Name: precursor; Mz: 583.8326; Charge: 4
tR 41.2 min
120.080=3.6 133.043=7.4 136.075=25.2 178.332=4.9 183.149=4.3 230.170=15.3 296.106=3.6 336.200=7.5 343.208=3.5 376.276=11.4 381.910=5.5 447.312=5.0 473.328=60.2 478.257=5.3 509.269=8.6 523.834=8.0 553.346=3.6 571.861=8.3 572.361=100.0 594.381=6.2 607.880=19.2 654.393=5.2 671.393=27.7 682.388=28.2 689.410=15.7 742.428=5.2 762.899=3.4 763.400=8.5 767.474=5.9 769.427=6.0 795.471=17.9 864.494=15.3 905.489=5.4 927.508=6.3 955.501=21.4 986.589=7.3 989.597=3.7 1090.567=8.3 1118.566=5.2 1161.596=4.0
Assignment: VSRPLELC[Carbamidomethyl]YAPTK[TMT6plex]DPK[TMT6plex] - secure, 99%
Modified residues: carbamidomethylation on C8, a TMT 6/10/11-plex tag on K13 and a TMT 6/10/11-plex tag on K16
Calculated monoisotopic mass: 2331.3026 Da
Precursor mass error: -0.6 ppm
Explained intensity: 80%
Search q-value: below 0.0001
Protein match: E3 ubiquitin-protein ligase RING1 (RING1, Q06587)
Location: 391-406
Species: Homo sapiens
Order not fixed by the main ion series: V1-R3, P4-L5, T12-D14
Marked peaks: 133.043 Imm-C(cam), 136.075 Imm-Y, 230.170 tag ion, 343.208 b3, 376.276 y1, 381.910 y6+++, 473.328 y2, 478.257 b8++, 523.834 y5++, 553.346 b5, 572.361 y6++, 607.880 y7++, 654.393 a6, 671.393 internal PTK[TMT6plex]D, 682.388 b6, 689.410 y8++, 767.474 a7, 769.427 y9++, 795.471 b7, 927.508 a8, 955.501 b8, 1090.567 a9, 1118.566 b9

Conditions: Derived from Homo sapiens. Sample details: material: cultured cells. Enzyme used for proteolysis: trypsin. Instrument and fragmentation method: Orbitrap Fusion Lumos, HCD.